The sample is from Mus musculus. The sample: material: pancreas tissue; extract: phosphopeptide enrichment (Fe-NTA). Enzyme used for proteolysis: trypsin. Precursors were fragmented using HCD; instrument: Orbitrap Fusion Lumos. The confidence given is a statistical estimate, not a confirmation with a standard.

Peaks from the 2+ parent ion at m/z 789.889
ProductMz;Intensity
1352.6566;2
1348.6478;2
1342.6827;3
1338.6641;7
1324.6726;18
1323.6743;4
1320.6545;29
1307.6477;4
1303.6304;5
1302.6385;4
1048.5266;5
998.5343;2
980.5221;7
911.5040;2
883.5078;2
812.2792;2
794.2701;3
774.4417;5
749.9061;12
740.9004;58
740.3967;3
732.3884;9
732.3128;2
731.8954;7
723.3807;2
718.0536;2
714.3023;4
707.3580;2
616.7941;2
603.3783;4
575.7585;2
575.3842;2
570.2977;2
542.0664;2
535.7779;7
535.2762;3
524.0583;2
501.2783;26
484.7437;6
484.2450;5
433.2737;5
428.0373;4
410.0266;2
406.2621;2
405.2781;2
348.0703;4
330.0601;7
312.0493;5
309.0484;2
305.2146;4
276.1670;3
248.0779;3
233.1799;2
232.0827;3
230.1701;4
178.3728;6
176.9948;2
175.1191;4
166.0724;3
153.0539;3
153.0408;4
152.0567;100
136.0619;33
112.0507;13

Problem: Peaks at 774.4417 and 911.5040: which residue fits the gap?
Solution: Peak-to-peak difference 137.0623; matches histidine (H), residue mass 137.0589.

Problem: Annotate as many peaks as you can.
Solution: 175.1191: y1, 276.1670: y2, 501.2783: y5, 433.2737: b1, 603.3783: b3, 774.4417: b5, 911.5040: b6, 616.7941: b9++, 570.2977: y6-H3PO4, 707.3580: y7-H3PO4, 1048.5266: y11-H3PO4, 980.5221: b7-H3PO4, 405.2781: a1, 575.3842: a3, 883.5078: a6, 740.9004: precursor-H3PO4++, 305.2146: tag ion

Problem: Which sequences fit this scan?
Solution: (+304.21)-QGLGNHS(+79.97)PGATR
Assignment confidence: 99%
Other contenders: -

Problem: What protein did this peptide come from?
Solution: Amyloid beta A4 precursor protein-binding family B member 1-interacting protein (Apbb1ip, Q8R5A3), residues 501 to 512.